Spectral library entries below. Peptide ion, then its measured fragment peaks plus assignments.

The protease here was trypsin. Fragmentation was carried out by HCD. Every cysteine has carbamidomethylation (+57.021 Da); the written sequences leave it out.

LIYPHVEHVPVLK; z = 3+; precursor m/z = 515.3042
110.0713 ... 9 "immonium H"
120.0807 ... 24
129.1022 ... 29 "y1-H2O"
130.0863 ... 12 "y1-NH3"
136.0756 ... 33 "immonium Y"
147.1125 ... 29 "y1"
157.0966 ... 13
173.1286 ... 15
175.1191 ... 17
183.1487 ... 9
199.1802 ... 47 "a2"
200.1026 ... 11
201.1231 ... 100
227.1747 ... 19 "b2"
229.1177 ... 53
233.1641 ... 11
256.1652 ... 47
260.1960 ... 37 "y2"
289.1611 ... 9
300.1544 ... 17
359.2655 ... 18 "y3"
369.2499 ... 9
388.2274 ... 15
456.3194 ... 14 "y4"
472.3495 ... 32
498.3172 ... 9
501.3156 ... 15
529.3132 ... 14 "y9^2"
577.8362 ... 16 "y10^2"
602.3631 ... 55
713.3936 ... 10
730.4197 ... 35
769.4008 ... 11
801.4556 ... 44
803.4435 ... 14
815.4625 ... 13
820.4613 ... 11
917.4673 ... 15
930.4913 ... 13
932.4481 ... 11
P(correct): 0.99